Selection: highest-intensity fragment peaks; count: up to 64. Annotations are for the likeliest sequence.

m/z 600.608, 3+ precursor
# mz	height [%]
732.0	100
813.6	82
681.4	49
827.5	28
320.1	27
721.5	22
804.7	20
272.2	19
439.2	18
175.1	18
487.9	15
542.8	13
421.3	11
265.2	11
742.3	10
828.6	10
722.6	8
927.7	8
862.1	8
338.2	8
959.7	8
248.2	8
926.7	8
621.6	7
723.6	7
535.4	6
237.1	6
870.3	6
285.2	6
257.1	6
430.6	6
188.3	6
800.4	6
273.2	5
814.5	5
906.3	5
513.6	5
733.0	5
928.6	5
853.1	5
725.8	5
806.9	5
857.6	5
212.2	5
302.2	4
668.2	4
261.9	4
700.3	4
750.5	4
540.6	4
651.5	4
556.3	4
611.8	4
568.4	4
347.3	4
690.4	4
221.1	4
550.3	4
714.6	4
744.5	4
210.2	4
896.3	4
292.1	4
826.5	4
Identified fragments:
| m/z | ion |
|---|---|
| 175.1 | b2 |
| 248.2 | y2 |
| 338.2 | b3 |
| 347.3 | y3 |
| 439.2 | b4 |
| 535.4 | y5 |
| 542.8 | y14(3+) |
| 681.4 | y12(2+) |
| 721.5 | y7 |
| 722.6 | y7 M+1 |
| 732.0 | y13(2+) |
| 742.3 | b6 |
| 804.7 | y14-H2O(2+) |
| 813.6 | y14(2+) |
| 827.5 | b15(2+) |
Peptide call: SSYTC(pam)EVTHEGSTVTK, moderate

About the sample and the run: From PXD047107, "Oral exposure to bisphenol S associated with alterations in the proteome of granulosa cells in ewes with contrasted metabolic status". The material is from Ovis aries. Sample details: strain: Ile-de-France; material: granulosa cells from preovulatory follicles; fraction: gel band 3. The digestion used trypsin. Which instrument? LTQ Orbitrap Velos. MS2 resolution: low (0.5 m/z tolerance).